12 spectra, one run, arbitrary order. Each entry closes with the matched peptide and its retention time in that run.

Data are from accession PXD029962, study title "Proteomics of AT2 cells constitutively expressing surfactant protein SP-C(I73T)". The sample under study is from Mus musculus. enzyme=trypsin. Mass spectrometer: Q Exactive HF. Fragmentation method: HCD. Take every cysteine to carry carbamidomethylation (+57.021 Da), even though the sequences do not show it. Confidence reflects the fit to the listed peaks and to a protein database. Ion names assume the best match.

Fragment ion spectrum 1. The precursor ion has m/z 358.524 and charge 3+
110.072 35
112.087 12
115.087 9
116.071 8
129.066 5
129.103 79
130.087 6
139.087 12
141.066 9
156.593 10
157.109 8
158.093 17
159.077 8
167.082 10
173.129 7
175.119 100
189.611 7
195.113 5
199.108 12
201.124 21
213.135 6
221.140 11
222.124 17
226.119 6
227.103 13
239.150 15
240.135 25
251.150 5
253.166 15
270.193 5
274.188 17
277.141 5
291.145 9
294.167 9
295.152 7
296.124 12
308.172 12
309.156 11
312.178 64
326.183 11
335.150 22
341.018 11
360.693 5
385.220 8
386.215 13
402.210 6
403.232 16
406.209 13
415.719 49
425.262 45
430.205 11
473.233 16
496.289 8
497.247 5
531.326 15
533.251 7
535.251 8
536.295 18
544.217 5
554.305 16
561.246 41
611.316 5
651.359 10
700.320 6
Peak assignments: 112.087 = immonium R-NH3, 157.109 = y1-H2O, 158.093 = y1-NH3, 175.119 = y1, 226.119 = b2-H2O, 227.103 = b2-NH3, 335.150 = y2, 385.220 = DIR internal, 415.719 = y6^2, 473.233 = y7^2, 496.289 = b4-NH3, 544.217 = y4-NH3, 561.246 = y4, 700.320 = y5-NH3
Top hit: KDIRPECR
Confidence: near certain
Runners-up: none in contention
RT: 7.9 min

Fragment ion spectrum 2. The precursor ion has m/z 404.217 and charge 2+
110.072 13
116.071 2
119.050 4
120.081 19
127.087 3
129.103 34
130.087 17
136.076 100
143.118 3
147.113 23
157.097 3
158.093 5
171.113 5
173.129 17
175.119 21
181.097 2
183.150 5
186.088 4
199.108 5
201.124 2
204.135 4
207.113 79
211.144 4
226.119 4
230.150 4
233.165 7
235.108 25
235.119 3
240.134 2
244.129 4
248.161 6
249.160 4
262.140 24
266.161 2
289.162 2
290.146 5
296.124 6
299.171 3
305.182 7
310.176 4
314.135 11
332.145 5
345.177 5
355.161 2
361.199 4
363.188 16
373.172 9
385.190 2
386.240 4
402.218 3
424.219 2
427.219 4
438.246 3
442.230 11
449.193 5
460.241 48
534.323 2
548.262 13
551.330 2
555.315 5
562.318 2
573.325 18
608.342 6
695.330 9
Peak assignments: 129.103 = y1-H2O, 130.087 = y1-NH3, 136.076 = immonium Y, 147.113 = y1, 171.113 = PT-CO internal, 181.097 = PT-H2O internal, 183.150 = LP-CO internal, 199.108 = PT internal, 207.113 = a2, 211.144 = LP internal, 235.108 = b2, 244.129 = y2-H2O, 262.140 = y2, 296.124 = PTD-H2O internal, 314.135 = PTD internal, 345.177 = y3-H2O, 363.188 = y3, 427.219 = LPTD internal, 442.230 = y4-H2O, 460.241 = y4, 555.315 = y5-H2O, 573.325 = y5
Top hit: AYLPTDK
Confidence: near certain
Runners-up: none in contention
RT: 24.2 min

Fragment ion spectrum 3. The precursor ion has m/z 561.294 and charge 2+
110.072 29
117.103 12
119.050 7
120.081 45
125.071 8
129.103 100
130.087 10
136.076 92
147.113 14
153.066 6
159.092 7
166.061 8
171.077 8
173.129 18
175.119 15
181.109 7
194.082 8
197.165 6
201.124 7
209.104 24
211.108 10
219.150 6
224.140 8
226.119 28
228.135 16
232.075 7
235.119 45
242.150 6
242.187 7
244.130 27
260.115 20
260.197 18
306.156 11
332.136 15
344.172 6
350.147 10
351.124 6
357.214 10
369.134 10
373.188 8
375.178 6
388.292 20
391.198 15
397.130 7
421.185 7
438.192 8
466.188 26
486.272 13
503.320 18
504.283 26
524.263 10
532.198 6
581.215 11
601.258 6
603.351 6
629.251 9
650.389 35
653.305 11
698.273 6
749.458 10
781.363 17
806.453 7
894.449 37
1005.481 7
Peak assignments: 136.076 = immonium Y, 159.092 = immonium W, 175.119 = y1, 211.108 = b2-NH3, 228.135 = b2, 344.172 = y2-NH3, 524.263 = y3, 653.305 = y4, 781.363 = y5, 894.449 = y6, 1005.481 = y7-NH3
Top hit: VQLQEYWR
Confidence: near certain
Runners-up: none in contention
RT: 72.9 min

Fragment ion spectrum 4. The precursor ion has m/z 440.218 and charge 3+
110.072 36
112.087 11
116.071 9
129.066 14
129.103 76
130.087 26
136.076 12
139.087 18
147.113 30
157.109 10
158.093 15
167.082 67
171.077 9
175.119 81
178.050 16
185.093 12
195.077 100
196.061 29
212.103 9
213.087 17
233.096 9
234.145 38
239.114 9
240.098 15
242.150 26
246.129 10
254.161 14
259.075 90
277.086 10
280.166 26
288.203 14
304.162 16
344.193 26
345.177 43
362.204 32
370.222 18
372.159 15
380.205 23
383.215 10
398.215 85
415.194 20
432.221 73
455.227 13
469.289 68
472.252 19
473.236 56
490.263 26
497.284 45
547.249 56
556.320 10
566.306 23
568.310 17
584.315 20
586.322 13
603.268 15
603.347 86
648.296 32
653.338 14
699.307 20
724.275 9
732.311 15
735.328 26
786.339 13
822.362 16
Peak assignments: 112.087 = immonium R-NH3, 157.109 = y1-H2O, 158.093 = y1-NH3, 175.119 = y1, 254.161 = b2, 304.162 = y2, 370.222 = a4, 380.205 = b4-H2O, 398.215 = b4, 415.194 = y3-NH3, 432.221 = y3, 469.289 = a5, 497.284 = b5, 547.249 = y4, 556.320 = a6, 566.306 = b6-H2O, 584.315 = b6, 648.296 = y5, 653.338 = b7-H2O, 735.328 = y6, 822.362 = y7
Top hit: RPGSVSSTDQER
Confidence: near certain
Runners-up: none in contention
RT: 7.6 min

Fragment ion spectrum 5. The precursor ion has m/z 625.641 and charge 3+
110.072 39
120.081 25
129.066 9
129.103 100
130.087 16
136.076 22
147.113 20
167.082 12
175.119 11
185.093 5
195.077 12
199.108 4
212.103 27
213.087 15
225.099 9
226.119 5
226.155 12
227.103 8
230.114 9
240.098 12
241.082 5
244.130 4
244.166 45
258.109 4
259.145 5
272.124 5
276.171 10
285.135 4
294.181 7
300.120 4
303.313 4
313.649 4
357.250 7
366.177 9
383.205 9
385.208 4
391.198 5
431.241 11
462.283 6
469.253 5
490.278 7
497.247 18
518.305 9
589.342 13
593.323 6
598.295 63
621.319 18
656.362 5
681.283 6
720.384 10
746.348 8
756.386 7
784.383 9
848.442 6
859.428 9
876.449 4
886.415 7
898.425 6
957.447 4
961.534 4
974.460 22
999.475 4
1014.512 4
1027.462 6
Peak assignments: 120.081 = immonium F, 136.076 = immonium Y, 175.119 = y1, 462.283 = a4, 490.278 = b4, 518.305 = y4, 589.342 = y5, 593.323 = a5, 621.319 = b5, 720.384 = y6, 756.386 = a6, 784.383 = b6, 848.442 = y7, 898.425 = b7, 999.475 = a8, 1027.462 = b8
Top hit: RFSVMYNEQMASQKR
Confidence: near certain
Runners-up: none in contention
RT: 44.0 min

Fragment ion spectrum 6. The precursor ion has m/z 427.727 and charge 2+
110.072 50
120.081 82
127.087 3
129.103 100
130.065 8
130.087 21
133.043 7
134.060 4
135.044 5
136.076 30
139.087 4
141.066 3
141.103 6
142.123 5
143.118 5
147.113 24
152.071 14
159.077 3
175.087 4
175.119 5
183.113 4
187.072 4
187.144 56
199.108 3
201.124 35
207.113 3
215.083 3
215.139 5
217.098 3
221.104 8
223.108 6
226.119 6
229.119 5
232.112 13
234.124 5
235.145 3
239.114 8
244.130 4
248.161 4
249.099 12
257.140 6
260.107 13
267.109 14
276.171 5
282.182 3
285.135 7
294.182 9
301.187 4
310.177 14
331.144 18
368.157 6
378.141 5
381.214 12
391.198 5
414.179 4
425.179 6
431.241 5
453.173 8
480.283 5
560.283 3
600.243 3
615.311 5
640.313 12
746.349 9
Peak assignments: 129.103 = y1-H2O, 130.087 = y1-NH3, 133.043 = immonium C(cam), 136.076 = immonium Y, 147.113 = y1, 187.144 = a2, 215.139 = b2, 310.177 = y2, 331.144 = CVA internal, 381.214 = y3, 480.283 = y4, 640.313 = y5
Top hit: TLCVAYK
Confidence: near certain
Runners-up: none in contention
RT: 31.5 min

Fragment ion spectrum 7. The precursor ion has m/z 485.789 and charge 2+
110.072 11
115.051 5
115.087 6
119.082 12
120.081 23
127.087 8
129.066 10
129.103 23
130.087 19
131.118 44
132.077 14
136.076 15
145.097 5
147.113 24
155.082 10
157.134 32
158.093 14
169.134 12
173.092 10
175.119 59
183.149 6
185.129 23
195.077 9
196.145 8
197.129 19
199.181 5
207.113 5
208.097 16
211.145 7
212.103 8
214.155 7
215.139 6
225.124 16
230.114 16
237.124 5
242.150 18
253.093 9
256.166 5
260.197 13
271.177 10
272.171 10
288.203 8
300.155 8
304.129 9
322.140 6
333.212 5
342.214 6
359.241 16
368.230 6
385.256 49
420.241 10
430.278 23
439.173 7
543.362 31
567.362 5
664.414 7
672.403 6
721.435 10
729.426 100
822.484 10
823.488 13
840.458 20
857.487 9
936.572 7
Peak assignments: 158.093 = y1-NH3, 175.119 = y1, 214.155 = a2, 225.124 = b2-NH3, 242.150 = b2, 256.166 = LAA internal, 271.177 = a3, 288.203 = y2, 300.155 = GEL internal, 342.214 = y3-NH3, 359.241 = y3, 420.241 = y8-H2O^2, 430.278 = y4, 543.362 = y5, 672.403 = y6, 729.426 = y7, 840.458 = y8-NH3, 857.487 = y8
Top hit: LQGELAALR
Confidence: near certain
Runners-up: none in contention
RT: 55.0 min

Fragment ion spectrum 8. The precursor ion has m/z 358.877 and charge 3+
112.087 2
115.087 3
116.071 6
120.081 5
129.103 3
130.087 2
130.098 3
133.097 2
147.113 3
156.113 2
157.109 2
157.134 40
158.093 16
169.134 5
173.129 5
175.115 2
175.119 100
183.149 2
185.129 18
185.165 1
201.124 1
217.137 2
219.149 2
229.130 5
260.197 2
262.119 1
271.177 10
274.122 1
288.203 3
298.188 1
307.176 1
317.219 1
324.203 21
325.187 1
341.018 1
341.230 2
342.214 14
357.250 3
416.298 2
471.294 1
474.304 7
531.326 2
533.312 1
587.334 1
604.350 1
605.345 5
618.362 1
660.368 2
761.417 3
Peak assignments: 112.087 = immonium R-NH3, 157.109 = y1-H2O, 158.093 = y1-NH3, 173.129 = a2, 175.119 = y1, 201.124 = b2, 271.177 = y2-NH3, 288.203 = y2, 416.298 = y3, 531.326 = y4, 660.368 = y5, 761.417 = y6
Top hit: LSLTEDKLR
Confidence: near certain
Runners-up: none in contention
RT: 42.2 min

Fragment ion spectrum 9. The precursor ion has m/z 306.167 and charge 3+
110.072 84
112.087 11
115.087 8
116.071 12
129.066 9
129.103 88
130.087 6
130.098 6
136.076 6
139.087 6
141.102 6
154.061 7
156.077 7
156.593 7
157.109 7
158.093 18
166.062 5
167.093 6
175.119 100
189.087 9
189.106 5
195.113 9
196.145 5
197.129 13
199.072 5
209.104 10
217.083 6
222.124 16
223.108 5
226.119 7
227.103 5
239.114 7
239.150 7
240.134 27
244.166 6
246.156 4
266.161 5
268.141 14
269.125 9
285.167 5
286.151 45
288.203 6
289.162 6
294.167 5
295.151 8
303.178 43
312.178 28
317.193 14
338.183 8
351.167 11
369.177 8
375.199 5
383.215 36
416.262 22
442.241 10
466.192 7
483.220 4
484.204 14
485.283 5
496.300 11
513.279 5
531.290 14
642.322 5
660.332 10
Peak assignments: 112.087 = immonium R-NH3, 157.109 = y1-H2O, 158.093 = y1-NH3, 175.119 = y1, 239.150 = b2-H2O, 240.134 = b2-NH3, 285.167 = y2-H2O, 286.151 = y2-NH3, 303.178 = y2, 369.177 = b3-NH3, 416.262 = y3, 483.220 = b4-H2O, 484.204 = b4-NH3, 513.279 = y4-H2O, 531.290 = y4, 642.322 = y5-H2O, 660.332 = y5
Top hit: QKEDLQR
Confidence: near certain
Runners-up: none in contention
RT: 7.2 min

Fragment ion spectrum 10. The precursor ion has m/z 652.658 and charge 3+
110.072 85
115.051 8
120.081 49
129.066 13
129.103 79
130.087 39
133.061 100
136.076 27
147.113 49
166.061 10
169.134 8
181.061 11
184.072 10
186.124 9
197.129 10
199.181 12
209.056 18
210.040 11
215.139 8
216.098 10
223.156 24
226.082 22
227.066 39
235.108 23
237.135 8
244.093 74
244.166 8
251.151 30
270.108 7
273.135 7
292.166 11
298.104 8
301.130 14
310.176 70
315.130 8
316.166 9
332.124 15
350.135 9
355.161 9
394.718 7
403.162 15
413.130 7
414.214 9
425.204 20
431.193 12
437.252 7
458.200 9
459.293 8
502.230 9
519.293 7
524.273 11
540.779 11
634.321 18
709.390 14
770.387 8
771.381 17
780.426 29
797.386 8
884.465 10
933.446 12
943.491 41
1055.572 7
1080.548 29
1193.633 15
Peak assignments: 110.072 = immonium H, 120.081 = immonium F, 129.066 = AG internal, 129.103 = y1-H2O, 130.087 = y1-NH3, 136.076 = immonium Y, 147.113 = y1, 186.124 = GK internal, 216.098 = a2, 223.156 = LH-CO internal, 226.082 = b2-H2O, 227.066 = b2-NH3, 235.108 = FS internal, 244.093 = b2, 251.151 = LH internal, 273.135 = HY-CO internal, 292.166 = y2-H2O, 298.104 = b3-NH3, 301.130 = HY internal, 310.176 = y2, 315.130 = b3, 332.124 = DFS-H2O internal, 350.135 = DFS internal, 413.130 = b4-NH3, 414.214 = LHY internal, 425.204 = y3, 437.252 = SVLH internal, 524.273 = y4, 540.779 = y9^2, 709.390 = y6, 780.426 = y7, 943.491 = y8, 1080.548 = y9, 1193.633 = y10
Top hit: DQADFSVLHYAGKVDYK
Confidence: near certain
Runners-up: none in contention
RT: 82.9 min

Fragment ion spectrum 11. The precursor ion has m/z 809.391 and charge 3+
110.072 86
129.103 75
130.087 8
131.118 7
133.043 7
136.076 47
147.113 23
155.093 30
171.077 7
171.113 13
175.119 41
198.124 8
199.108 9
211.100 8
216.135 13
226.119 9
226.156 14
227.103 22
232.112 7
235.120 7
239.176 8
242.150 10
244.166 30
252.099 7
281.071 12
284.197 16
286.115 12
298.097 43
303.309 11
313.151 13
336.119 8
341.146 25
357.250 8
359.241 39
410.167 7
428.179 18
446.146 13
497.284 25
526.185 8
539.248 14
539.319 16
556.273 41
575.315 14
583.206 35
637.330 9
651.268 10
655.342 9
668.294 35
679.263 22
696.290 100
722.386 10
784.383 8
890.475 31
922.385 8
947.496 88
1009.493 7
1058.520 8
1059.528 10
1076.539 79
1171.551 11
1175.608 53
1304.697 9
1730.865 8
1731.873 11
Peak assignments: 110.072 = immonium H, 133.043 = immonium C(cam), 171.113 = GI internal, 175.119 = y1, 198.124 = SK-H2O internal, 199.108 = PE-CO internal, 216.135 = SK internal, 226.119 = GPA internal, 227.103 = PE internal, 286.115 = NNG internal, 298.097 = b2, 341.146 = PEN internal, 359.241 = y3, 428.179 = PENS internal, 446.146 = CNNG internal, 526.185 = b4, 556.273 = PENSK internal, 575.315 = y5, 583.206 = b5, 655.342 = PENSKV internal, 668.294 = a6, 679.263 = b6-NH3, 696.290 = b6, 722.386 = y6, 890.475 = y8, 922.385 = b8, 947.496 = y9, 1058.520 = y10-H2O, 1059.528 = y10-H2O M+1, 1076.539 = y10, 1175.608 = y11, 1730.865 = y16, 1731.873 = y16 M+1
Top hit: HCNNGIPENSKVEGPAFTDAIR
Confidence: near certain
Runners-up: none in contention
RT: 62.8 min

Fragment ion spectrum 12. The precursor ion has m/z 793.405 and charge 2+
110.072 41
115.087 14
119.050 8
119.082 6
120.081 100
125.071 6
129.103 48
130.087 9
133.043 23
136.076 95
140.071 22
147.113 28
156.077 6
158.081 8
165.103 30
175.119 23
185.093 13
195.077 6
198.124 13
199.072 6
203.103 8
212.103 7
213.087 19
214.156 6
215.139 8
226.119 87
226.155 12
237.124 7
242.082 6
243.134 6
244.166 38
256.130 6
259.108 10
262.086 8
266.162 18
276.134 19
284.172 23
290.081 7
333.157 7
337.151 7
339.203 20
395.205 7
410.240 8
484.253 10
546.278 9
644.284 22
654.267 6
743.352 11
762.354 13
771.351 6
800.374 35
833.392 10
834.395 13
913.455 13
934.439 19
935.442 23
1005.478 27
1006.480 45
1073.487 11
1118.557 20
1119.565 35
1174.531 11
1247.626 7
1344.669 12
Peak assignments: 110.072 = immonium H, 136.076 = immonium Y, 175.119 = y1, 215.139 = a2, 243.134 = b2, 339.203 = PQI internal, 410.240 = PQIA internal, 546.278 = y4, 762.354 = y6, 833.392 = y7, 934.439 = y8, 935.442 = y8 M+1, 1005.478 = y9, 1118.557 = y10
Top hit: LEPQIATASEYAHR
Confidence: near certain
Runners-up: none in contention
RT: 49.3 min